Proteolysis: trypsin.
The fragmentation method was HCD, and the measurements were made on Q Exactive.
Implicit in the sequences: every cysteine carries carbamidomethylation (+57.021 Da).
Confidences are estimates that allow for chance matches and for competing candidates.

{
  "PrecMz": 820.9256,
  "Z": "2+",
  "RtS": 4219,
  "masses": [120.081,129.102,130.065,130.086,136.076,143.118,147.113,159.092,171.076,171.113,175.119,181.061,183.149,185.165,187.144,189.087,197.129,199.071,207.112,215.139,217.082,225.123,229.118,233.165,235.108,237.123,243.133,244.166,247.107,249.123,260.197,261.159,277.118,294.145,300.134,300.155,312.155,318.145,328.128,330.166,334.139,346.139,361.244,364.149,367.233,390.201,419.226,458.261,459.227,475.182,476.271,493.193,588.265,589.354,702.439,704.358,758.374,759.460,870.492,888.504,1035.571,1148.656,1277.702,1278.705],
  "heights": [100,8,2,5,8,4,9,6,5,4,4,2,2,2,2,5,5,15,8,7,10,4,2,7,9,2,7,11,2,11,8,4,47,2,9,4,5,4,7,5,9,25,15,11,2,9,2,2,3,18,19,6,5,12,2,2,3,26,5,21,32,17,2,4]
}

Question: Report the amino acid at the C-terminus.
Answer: Lysine [K].

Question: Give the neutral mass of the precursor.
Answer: 1639.837 Da = 2 × (m/z − 1.00728).

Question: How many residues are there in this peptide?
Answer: A total of 14 residues.

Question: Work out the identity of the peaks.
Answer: y1 147.113; y2 260.197; y3 361.244; y4 476.271; y5 589.354; y6 702.439; y7 759.460; y8 888.504; y9 1035.571; y10 1148.656; y11 1277.702; b2 217.082; b3 364.149; b4 493.193; y1-H2O 129.102; y1-NH3 130.086; y4-H2O 458.261; y8-H2O 870.492; b2-H2O 199.071; b3-H2O 346.139; b4-H2O 475.182; b5-H2O 588.265; a2 189.087; internal GL-CO 143.118; internal GL 171.113; internal TL-CO 187.144; internal TL-H2O 197.129; internal SF-CO 207.112; internal TL 215.139; internal EL-H2O 225.123; internal LD 229.118; internal LF-CO 233.165; internal SF 235.108; internal EL 243.133; internal FE-CO 249.123; internal LF 261.159; internal FE 277.118; internal EGL 300.155; internal LDT-H2O 312.155; internal LDT 330.166; internal FEG 334.139; internal FEL 390.201; Imm-F 120.081

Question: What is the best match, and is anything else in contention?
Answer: ESFELFEGLLDTLK, 99%

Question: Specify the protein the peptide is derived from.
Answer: Protein translocase subunit SecA (secA, B6ELG8), residues 806 to 819.

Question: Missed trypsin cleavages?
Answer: Count: 0.